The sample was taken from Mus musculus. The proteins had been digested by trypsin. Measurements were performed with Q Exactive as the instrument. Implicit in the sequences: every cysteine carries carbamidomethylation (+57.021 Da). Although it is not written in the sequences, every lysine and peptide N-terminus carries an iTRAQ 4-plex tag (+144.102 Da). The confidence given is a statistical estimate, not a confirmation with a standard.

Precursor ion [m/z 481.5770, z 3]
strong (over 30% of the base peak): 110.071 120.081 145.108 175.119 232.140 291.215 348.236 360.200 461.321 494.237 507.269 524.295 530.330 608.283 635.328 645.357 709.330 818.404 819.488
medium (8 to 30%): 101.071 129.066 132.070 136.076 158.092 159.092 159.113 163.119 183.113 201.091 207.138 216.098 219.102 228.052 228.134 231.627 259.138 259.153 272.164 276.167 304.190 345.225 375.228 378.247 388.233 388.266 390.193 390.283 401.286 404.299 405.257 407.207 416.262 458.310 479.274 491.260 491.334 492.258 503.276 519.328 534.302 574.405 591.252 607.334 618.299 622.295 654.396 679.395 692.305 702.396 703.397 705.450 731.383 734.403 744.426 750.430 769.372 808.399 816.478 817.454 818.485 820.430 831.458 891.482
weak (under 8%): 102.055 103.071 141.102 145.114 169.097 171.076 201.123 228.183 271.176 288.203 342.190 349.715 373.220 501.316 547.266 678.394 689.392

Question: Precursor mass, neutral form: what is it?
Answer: Neutral mass: 1441.709 Da; formula: (m/z − 1.00728) × 3.

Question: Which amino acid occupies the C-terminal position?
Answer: R, that is, arginine.

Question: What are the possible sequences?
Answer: SQFQVTNSMTR, firm

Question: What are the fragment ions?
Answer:
- 175.12: y1
- 360.20: b2
- 507.27: b3
- 635.33: b4
- 709.33: y6
- 120.08: imm. F
- 608.28: y5
- 145.11: tag ion
- 232.14: b1
- 494.24: y4
- 479.27: a3
- 808.40: y7
- 158.09: y1-NH3
- 591.25: y5-NH3
- 618.30: b4-NH3
- 276.17: y2
- 692.31: y6-NH3
- 259.14: y2-NH3
- 607.33: a4
- 101.07: imm. Q
- 407.21: y3
- 734.40: b5
- 342.19: b2-H2O

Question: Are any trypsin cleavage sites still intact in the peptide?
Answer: None present.

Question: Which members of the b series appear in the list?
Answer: b1, b2, b3, b4 and b5.

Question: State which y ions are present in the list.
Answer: y1, y2, y3, y4, y5, y6 and y7.

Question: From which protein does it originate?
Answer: Epididymal-specific lipocalin-12 (Lcn12, Q6JVL5), residues 74 to 84.